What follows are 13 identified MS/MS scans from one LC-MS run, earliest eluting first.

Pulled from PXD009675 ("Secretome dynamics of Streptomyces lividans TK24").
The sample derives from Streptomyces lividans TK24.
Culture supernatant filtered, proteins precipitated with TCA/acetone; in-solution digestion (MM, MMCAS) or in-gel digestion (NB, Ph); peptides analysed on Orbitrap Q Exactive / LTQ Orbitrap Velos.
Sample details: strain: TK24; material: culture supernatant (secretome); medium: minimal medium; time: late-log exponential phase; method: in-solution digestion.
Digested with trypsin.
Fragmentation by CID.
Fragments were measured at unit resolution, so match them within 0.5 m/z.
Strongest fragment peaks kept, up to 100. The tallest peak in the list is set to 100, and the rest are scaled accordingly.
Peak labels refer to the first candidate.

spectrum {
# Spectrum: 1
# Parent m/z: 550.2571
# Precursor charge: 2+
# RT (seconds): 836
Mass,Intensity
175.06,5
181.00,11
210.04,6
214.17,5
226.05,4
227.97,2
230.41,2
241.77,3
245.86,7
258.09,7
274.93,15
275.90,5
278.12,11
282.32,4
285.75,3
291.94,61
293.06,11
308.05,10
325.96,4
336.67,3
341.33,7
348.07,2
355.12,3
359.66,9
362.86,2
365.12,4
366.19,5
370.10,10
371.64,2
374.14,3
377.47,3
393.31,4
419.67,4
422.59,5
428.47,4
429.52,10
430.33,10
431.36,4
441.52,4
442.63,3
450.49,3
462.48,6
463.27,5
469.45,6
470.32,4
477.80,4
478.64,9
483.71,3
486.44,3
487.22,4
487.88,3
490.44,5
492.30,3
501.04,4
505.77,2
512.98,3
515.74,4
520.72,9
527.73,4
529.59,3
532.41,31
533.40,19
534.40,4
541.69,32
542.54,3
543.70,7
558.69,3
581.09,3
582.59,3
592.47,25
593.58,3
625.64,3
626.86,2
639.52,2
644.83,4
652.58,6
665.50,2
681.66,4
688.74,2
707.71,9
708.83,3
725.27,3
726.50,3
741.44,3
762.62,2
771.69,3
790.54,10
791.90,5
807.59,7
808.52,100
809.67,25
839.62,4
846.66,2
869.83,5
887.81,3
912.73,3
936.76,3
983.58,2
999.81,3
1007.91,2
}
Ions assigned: 478.64 -> y4, 592.47 -> y6, 707.71 -> y7, 808.52 -> y8, 291.94 -> b2, 393.31 -> b3, 790.54 -> y8-H2O, 541.69 -> precursor-H2O^2, 593.58 -> y6 13C, 708.83 -> y7 13C, 809.67 -> y8 13C
Peptide call: YQTDGGLAM[+15.9949]K
Estimated confidence: probable
Runners-up: n/a
Theoretical neutral mass: 1098.5016 Da | Residues the ladder does not order: Y1-Q2, L7-K10

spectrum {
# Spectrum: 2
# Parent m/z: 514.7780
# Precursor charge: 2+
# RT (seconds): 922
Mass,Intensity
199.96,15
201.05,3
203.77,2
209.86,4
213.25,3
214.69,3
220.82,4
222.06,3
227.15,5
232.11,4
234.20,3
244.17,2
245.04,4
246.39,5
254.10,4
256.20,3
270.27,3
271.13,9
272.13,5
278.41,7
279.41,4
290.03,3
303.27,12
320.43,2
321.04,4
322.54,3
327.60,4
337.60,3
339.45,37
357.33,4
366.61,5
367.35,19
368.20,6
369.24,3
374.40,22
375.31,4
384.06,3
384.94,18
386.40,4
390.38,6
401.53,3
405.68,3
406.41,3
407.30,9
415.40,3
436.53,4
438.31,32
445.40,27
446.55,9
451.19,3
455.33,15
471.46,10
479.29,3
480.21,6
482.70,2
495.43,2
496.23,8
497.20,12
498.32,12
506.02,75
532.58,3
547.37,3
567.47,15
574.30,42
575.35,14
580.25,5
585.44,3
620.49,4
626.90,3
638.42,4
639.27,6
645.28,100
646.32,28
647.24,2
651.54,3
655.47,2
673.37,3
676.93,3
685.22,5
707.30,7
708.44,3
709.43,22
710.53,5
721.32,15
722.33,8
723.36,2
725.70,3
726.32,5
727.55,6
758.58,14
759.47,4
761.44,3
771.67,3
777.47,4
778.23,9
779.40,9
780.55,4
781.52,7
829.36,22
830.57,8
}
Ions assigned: 232.11 -> y2, 303.27 -> y3, 374.40 -> y4, 445.40 -> y5, 574.30 -> y6, 645.28 -> y7, 758.58 -> y8, 829.36 -> y9, 199.96 -> b2, 271.13 -> b3, 455.33 -> b5, 655.47 -> b7, 254.10 -> b3-NH3, 367.35 -> b4-NH3, 438.31 -> b5-NH3, 567.47 -> b6-NH3, 638.42 -> b7-NH3, 709.43 -> b8-NH3, 506.02 -> precursor-H2O^2, 368.20 -> b4-NH3 13C, 375.31 -> y4 13C, 446.55 -> y5 13C, 575.35 -> y6 13C, 646.32 -> y7 13C, 710.53 -> b8-NH3 13C, 759.47 -> y8 13C
Peptide call: QAAIAEAAAGR
Estimated confidence: secure
Runners-up: n/a
Theoretical neutral mass: 1027.5411 Da | Residues the ladder does not order: Q1-A2, G10-R11

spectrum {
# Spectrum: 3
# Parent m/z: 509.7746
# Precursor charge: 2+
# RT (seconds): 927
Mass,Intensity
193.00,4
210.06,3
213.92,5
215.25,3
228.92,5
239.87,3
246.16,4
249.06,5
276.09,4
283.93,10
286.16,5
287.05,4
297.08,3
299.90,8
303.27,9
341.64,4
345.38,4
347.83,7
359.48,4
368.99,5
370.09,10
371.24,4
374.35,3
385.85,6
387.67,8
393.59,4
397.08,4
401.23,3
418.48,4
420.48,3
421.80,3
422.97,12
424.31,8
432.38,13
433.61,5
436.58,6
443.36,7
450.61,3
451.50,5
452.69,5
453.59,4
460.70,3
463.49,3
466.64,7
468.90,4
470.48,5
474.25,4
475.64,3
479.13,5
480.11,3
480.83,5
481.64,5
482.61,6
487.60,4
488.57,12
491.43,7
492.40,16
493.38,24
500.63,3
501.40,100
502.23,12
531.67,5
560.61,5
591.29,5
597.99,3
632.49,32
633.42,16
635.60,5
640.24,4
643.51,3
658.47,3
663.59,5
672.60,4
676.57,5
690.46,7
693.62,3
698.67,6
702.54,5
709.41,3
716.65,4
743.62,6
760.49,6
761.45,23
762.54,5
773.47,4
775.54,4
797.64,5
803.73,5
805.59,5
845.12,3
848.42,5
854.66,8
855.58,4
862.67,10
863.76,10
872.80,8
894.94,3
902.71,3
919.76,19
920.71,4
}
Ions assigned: 303.27 -> y3, 432.38 -> y4, 632.49 -> y6, 761.45 -> y7, 862.67 -> y8, 919.76 -> y9, 488.57 -> b5, 716.65 -> b7, 773.47 -> b8, 872.80 -> b9, 743.62 -> y7-H2O, 422.97 -> y8-H2O^2, 470.48 -> b5-H2O, 854.66 -> b9-H2O, 633.42 -> y6 13C, 762.54 -> y7 13C, 855.58 -> b9-H2O 13C, 920.71 -> y9 13C
Peptide call: VGTETVEGVK
Estimated confidence: secure
Runners-up: n/a
Theoretical neutral mass: 1017.5342 Da | Residues the ladder does not order: none

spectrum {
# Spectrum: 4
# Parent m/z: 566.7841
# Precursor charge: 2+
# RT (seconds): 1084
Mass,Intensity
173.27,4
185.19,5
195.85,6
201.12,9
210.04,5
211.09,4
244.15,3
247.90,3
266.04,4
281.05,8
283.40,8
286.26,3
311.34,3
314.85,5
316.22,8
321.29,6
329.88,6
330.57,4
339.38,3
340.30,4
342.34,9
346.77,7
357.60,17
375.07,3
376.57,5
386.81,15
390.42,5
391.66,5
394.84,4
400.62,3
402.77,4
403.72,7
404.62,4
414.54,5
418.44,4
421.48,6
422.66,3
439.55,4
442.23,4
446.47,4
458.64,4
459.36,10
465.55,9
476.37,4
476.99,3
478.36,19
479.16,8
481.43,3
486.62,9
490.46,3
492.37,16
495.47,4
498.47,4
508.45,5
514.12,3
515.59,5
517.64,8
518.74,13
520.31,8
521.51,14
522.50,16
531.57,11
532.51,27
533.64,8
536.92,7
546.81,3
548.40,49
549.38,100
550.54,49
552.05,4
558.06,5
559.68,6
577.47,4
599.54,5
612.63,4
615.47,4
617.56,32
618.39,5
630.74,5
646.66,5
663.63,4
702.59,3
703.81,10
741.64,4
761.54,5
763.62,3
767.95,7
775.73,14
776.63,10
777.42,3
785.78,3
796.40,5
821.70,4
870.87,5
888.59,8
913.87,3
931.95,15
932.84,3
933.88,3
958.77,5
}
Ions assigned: 617.56 -> y6, 531.57 -> y10^2, 201.12 -> b2, 316.22 -> b3, 615.47 -> b6, 702.59 -> b7, 599.54 -> y6-H2O, 522.50 -> y10-H2O^2, 498.47 -> b5-H2O, 173.27 -> a2, 618.39 -> y6 13C
Peptide call: AEDSLVSNAAR
Estimated confidence: probable
Runners-up: n/a
Theoretical neutral mass: 1131.5520 Da | Residues the ladder does not order: S4-L5, N8-R11

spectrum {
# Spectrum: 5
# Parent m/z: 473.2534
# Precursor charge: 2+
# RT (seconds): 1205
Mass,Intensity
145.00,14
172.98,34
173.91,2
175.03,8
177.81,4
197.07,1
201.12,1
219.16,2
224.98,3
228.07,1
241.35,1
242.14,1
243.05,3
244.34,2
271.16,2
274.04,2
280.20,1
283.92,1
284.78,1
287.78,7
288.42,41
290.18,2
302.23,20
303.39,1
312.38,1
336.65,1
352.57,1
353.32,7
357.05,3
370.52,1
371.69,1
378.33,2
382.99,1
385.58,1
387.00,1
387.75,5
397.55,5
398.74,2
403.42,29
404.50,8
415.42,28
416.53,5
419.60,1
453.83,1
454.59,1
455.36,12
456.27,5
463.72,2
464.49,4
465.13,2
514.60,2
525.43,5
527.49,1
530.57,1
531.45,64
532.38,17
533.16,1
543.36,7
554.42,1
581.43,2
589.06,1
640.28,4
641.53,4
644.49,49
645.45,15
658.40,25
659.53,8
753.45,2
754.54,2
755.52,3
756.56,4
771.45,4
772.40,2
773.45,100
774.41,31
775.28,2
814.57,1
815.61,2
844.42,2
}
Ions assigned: 175.03 -> y1, 288.42 -> y2, 403.42 -> y3, 531.45 -> y4, 644.49 -> y5, 773.45 -> y6, 844.42 -> y7, 172.98 -> b2, 302.23 -> b3, 415.42 -> b4, 543.36 -> b5, 658.40 -> b6, 771.45 -> b7, 755.52 -> y6-H2O, 756.56 -> y6-NH3, 525.43 -> b5-H2O, 640.28 -> b6-H2O, 753.45 -> b7-H2O, 754.54 -> b7-NH3, 145.00 -> a2, 464.49 -> precursor-H2O^2, 404.50 -> y3 13C, 416.53 -> b4 13C, 532.38 -> y4 13C, 645.45 -> y5 13C, 659.53 -> b6 13C, 772.40 -> b7 13C, 774.41 -> y6 13C
Peptide call: TAELQDLR
Estimated confidence: secure
Runners-up: n/a
Theoretical neutral mass: 944.4927 Da | Residues the ladder does not order: none

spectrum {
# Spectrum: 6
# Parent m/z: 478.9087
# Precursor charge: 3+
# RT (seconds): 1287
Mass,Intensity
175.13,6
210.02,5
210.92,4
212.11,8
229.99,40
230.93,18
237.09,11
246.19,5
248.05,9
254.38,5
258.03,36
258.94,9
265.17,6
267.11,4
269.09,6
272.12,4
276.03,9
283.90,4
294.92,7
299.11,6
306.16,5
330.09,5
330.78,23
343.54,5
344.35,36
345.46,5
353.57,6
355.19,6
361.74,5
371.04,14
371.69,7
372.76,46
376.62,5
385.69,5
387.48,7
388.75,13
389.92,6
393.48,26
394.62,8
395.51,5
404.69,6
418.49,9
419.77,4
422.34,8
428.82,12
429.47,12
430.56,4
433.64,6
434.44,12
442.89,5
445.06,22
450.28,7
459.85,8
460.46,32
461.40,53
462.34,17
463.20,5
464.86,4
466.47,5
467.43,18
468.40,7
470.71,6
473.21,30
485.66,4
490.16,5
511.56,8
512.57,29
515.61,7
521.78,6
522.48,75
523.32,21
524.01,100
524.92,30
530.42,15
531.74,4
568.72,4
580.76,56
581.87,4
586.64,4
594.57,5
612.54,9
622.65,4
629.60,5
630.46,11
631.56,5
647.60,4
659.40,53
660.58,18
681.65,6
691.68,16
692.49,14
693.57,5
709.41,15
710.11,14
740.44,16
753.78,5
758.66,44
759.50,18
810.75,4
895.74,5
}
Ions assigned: 393.48 -> y3, 522.48 -> y4, 659.40 -> y5, 445.06 -> y7^2, 524.01 -> y9^2, 580.76 -> y10^2, 388.75 -> b7^2, 530.42 -> b5-NH3, 473.21 -> precursor-H2O^3, 523.32 -> y4 13C, 660.58 -> y5 13C
Peptide call: QFIGTTQHEFAR
Estimated confidence: secure
Runners-up: n/a
Theoretical neutral mass: 1433.7052 Da | Residues the ladder does not order: Q1-F2, G4-T5, T6-Q7, F10-R12

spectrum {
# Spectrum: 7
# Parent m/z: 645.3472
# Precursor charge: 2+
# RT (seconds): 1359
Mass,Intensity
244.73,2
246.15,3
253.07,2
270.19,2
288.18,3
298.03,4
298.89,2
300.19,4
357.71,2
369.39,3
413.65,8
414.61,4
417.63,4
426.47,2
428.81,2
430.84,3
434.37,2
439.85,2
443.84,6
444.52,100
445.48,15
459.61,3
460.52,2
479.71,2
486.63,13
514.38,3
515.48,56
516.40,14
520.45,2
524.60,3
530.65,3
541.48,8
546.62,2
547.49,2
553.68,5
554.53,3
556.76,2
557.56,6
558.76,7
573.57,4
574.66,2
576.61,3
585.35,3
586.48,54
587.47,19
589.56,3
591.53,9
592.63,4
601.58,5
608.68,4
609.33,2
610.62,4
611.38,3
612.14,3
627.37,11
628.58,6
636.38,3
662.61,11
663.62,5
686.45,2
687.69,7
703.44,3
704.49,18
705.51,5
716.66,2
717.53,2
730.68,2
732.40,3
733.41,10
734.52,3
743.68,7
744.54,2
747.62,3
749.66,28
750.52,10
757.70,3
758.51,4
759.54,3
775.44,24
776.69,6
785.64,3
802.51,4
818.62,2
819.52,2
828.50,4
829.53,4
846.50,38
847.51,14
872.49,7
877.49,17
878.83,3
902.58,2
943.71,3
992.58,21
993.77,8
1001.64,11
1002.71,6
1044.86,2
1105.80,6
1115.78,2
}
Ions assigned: 246.15 -> y2, 444.52 -> y4, 515.48 -> y5, 586.48 -> y6, 749.66 -> y7, 877.49 -> y8, 992.58 -> y9, 1105.80 -> y10, 413.65 -> b4, 541.48 -> b5, 704.49 -> b6, 775.44 -> b7, 846.50 -> b8, 943.71 -> b9, 1115.78 -> b11, 686.45 -> b6-H2O, 758.51 -> b7-NH3, 828.50 -> b8-H2O, 829.53 -> b8-NH3, 445.48 -> y4 13C, 516.40 -> y5 13C, 587.47 -> y6 13C, 705.51 -> b6 13C, 750.52 -> y7 13C, 847.51 -> b8 13C, 993.77 -> y9 13C
Peptide call: LAIDQYAAPTAR
Estimated confidence: secure
Runners-up: n/a
Theoretical neutral mass: 1288.6776 Da | Residues the ladder does not order: L1-A2

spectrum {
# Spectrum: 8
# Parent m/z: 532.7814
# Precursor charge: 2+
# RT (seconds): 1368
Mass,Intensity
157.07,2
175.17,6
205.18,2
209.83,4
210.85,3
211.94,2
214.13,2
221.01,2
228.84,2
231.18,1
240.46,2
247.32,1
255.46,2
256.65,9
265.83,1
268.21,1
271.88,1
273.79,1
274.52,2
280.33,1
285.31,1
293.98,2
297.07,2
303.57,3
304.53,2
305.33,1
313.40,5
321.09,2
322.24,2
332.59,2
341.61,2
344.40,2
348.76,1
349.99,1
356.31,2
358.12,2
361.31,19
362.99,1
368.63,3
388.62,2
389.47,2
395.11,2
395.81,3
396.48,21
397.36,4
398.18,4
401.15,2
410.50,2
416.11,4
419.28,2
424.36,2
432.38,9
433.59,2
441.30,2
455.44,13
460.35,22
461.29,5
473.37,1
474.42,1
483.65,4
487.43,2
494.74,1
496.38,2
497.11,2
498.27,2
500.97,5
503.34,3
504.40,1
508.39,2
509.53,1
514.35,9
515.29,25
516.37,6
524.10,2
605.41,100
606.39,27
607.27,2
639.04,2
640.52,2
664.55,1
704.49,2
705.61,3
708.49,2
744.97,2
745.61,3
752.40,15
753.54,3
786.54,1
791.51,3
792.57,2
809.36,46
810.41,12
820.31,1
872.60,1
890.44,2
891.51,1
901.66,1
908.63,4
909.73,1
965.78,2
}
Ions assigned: 175.17 -> y1, 361.31 -> y3, 605.41 -> y5, 752.40 -> y6, 809.36 -> y7, 908.63 -> y8, 313.40 -> b4, 460.35 -> b5, 396.48 -> y7-H2O^2, 432.38 -> a5, 461.29 -> b5 13C, 606.39 -> y5 13C, 753.54 -> y6 13C, 810.41 -> y7 13C, 909.73 -> y8 13C
Peptide call: VGVGM[+15.9949]PFSVR
Estimated confidence: secure
Runners-up: n/a
Theoretical neutral mass: 1063.5485 Da | Residues the ladder does not order: V1-G2, P6-F7, S8-V9

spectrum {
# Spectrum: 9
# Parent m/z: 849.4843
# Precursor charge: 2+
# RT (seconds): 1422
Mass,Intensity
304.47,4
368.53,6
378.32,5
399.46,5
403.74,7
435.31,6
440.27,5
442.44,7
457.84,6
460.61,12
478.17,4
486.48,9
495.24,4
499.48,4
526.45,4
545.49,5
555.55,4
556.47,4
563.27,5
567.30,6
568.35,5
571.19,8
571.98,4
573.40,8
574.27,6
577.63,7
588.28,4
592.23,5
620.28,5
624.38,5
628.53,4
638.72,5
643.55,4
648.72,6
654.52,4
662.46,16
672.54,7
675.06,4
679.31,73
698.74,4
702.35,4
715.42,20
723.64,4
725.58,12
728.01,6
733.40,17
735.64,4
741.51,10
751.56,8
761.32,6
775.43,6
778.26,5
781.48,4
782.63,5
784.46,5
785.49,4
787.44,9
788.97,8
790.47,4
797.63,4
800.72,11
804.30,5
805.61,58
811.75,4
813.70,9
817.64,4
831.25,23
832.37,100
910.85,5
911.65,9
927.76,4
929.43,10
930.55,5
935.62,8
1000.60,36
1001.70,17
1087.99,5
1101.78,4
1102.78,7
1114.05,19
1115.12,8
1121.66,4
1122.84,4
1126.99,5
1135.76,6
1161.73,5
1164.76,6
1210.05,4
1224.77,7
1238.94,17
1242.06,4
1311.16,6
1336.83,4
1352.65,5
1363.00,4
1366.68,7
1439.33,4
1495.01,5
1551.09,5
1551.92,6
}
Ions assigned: 460.61 -> y5, 573.40 -> y6, 672.54 -> y7, 800.72 -> y8, 1000.60 -> y10, 1114.05 -> y11, 1242.06 -> y12, 698.74 -> b6, 1238.94 -> b11, 1495.01 -> b14, 1551.92 -> b15, 442.44 -> y5-H2O, 555.55 -> y6-H2O, 911.65 -> y9-H2O, 733.40 -> y14-H2O^2, 440.27 -> b4-NH3, 751.56 -> b7-H2O, 741.51 -> a7, 1001.70 -> y10 13C, 1115.12 -> y11 13C
Peptide call: SQQIQIAEKVLAGQGK
Estimated confidence: secure
Runners-up: n/a
Theoretical neutral mass: 1696.9472 Da | Residues the ladder does not order: S1-I4, A7-E8, A12-Q14

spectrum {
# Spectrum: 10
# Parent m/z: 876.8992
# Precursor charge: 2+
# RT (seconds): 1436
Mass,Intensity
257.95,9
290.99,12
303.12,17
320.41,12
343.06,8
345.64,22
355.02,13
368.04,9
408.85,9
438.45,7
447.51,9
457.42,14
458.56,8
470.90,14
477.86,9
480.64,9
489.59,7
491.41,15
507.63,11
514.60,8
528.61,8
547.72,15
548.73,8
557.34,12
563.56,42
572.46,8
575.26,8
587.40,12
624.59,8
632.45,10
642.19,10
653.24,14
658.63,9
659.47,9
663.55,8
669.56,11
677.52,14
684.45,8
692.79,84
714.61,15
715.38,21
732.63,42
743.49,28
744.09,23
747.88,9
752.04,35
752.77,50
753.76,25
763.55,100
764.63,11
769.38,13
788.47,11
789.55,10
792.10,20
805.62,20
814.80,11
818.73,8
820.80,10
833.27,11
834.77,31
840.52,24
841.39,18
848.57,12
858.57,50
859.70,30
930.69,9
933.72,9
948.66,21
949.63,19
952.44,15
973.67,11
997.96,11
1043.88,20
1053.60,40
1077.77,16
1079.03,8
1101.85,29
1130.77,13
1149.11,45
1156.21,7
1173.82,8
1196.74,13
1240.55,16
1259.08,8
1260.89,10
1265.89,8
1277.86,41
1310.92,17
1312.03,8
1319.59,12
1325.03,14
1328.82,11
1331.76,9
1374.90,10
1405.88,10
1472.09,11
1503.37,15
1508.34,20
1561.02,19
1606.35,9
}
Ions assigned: 345.64 -> y3, 563.56 -> y5, 692.79 -> y6, 763.55 -> y7, 834.77 -> y8, 948.66 -> y9, 1077.77 -> y10, 575.26 -> y11^2, 1277.86 -> y12, 1405.88 -> y13, 752.04 -> y14^2, 805.62 -> b7, 930.69 -> y9-H2O, 1130.77 -> y11-H2O, 587.40 -> b5-H2O, 658.63 -> b6-H2O, 788.47 -> b7-NH3, 973.67 -> b9-NH3, 1173.82 -> b11-NH3, 1561.02 -> b15-H2O, 320.41 -> a3, 764.63 -> y7 13C
Peptide call: SYPQEAENAAEM[+15.9949]AVAR
Estimated confidence: secure
Runners-up: n/a
Theoretical neutral mass: 1751.7785 Da | Residues the ladder does not order: S1-Y2, M12-A13, V14-R16

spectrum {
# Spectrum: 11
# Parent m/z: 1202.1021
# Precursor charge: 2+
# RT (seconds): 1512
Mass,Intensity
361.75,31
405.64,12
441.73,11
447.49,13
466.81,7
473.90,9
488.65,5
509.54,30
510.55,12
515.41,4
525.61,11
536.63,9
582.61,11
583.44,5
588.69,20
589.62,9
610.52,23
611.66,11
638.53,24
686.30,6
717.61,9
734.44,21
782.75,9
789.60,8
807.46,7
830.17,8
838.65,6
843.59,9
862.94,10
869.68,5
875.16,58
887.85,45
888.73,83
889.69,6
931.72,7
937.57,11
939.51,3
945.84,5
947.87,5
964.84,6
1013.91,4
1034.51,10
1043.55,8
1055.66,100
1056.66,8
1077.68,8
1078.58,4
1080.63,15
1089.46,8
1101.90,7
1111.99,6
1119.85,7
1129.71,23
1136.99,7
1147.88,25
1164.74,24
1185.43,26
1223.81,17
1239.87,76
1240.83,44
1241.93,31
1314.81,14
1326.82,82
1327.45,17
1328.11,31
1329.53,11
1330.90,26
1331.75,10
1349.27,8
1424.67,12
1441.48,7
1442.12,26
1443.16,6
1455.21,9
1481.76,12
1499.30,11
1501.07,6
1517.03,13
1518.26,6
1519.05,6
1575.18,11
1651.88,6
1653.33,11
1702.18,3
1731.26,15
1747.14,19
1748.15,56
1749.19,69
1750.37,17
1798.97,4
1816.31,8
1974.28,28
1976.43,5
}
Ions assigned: 588.69 -> y6, 887.85 -> y9, 1055.66 -> y11, 1239.87 -> y13, 1326.82 -> y14, 1748.15 -> y18, 1077.68 -> b9, 1164.74 -> b10, 1517.03 -> b14, 1816.31 -> b17, 1974.28 -> b19, 869.68 -> y9-H2O, 525.61 -> b4-H2O, 638.53 -> b5-H2O, 945.84 -> b8-H2O, 1147.88 -> b10-NH3, 1330.90 -> b12-H2O, 1798.97 -> b17-NH3, 515.41 -> a4, 589.62 -> y6 13C, 1056.66 -> y11 13C, 1078.58 -> b9 13C, 1240.83 -> y13 13C, 1331.75 -> b12-H2O 13C, 1749.19 -> y18 13C
Peptide call: YYTDLPPLNSPSPAPTTGTPASR
Estimated confidence: probable
Runners-up: n/a
Theoretical neutral mass: 2402.1754 Da | Residues the ladder does not order: Y1-L5, P6-N9, P11-S12, P13-A14, P15-T17, G18-T19, P20-R23

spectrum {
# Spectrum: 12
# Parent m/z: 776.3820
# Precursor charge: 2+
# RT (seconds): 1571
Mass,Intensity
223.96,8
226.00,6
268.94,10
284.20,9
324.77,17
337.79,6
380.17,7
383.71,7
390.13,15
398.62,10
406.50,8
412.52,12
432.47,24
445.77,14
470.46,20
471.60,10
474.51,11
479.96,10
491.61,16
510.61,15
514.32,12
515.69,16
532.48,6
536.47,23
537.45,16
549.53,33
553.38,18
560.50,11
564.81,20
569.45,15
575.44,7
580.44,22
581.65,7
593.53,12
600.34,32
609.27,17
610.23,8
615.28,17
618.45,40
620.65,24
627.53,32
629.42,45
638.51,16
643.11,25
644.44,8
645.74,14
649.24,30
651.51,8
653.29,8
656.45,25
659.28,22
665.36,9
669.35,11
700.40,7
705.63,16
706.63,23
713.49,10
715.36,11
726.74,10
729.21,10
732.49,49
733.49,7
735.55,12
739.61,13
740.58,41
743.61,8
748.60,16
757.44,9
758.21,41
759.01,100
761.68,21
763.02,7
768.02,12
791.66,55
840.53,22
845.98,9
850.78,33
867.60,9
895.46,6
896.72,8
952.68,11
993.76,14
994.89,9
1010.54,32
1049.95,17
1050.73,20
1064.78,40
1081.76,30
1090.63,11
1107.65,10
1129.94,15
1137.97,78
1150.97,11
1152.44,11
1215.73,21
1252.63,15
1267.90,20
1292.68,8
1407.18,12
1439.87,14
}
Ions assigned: 791.66 -> y7, 1050.73 -> y10, 569.45 -> y11^2, 1252.63 -> y12, 1292.68 -> b13
Peptide call: IGEDSGSDPLTGYLK
Estimated confidence: probable
Runners-up: n/a
Theoretical neutral mass: 1550.7464 Da | Residues the ladder does not order: I1-E3, G6-D8, P9-Y13, L14-K15

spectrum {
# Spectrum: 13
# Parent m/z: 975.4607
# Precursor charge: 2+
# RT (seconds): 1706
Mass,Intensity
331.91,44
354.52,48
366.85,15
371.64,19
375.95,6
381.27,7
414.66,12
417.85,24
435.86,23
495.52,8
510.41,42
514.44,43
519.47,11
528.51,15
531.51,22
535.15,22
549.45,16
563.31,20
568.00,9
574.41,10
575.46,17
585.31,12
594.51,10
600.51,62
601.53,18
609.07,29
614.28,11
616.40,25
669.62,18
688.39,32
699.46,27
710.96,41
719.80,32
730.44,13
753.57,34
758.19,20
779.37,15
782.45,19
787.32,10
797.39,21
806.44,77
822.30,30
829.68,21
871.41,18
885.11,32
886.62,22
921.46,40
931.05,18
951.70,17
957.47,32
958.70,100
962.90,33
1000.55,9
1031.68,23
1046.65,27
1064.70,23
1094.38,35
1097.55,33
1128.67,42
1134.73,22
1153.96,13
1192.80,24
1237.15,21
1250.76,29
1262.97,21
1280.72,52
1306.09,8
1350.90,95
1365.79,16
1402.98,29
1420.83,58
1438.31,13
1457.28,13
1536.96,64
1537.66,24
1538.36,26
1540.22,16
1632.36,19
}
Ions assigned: 600.51 -> y5, 886.62 -> y9, 1000.55 -> y10, 1128.67 -> y11, 563.31 -> b5, 822.30 -> b7, 1064.70 -> b9, 1192.80 -> b11, 1350.90 -> b13, 719.80 -> b14^2, 1536.96 -> b15, 495.52 -> y4-H2O, 1046.65 -> b9-H2O, 601.53 -> y5 13C
Peptide call: TFANEC[+57.0215]VKNAGSASVFTF
Estimated confidence: secure
Runners-up: n/a
Theoretical neutral mass: 1948.8989 Da | Residues the ladder does not order: T1-E5, C6-V7, A10-G11, S12-A13, F16-F18